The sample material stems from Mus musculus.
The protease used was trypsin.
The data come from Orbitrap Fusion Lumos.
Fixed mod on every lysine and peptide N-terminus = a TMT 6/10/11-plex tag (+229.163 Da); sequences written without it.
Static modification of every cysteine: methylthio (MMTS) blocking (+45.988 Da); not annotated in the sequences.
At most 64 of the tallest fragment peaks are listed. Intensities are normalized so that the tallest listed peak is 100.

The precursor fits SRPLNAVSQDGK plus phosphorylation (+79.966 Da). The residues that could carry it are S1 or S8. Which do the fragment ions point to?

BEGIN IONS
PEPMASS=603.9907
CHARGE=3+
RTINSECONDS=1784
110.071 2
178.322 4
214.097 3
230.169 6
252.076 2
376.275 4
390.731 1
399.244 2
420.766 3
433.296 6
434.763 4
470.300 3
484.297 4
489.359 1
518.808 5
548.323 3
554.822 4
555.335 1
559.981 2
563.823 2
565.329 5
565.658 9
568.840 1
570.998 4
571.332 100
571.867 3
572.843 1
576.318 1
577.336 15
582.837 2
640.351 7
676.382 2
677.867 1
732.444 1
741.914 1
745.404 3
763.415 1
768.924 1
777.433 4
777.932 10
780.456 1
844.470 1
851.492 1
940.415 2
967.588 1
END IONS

Modification at S8 explains b5 2+ at 399.244, b6 2+ at 434.763 and b7 2+ at 484.297; modification at S1 does not. SRPLNAVS[Phospho]QDGK, with S8 as the site.

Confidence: high, 99%
Peak labels: 376.275: y1 +K | 433.296: y2 +G | 548.323: y3 +D | 676.382: y4 +Q | 399.244: b5 2+ | 434.763: b6 2+ +A | 967.588: b7 +V | 484.297: b7 2+ | 745.404: y5-H3PO4 | 844.470: y6-H3PO4 | 780.456: b5-NH3 | 390.731: b5-NH3 2+ | 851.492: b6-NH3 | 518.808: b8-H3PO4 2+ | 582.837: b9-H3PO4 2+ | 640.351: b10-H3PO4 2+ | 571.332: parent-H3PO4 3+ | 230.169: cleaved tag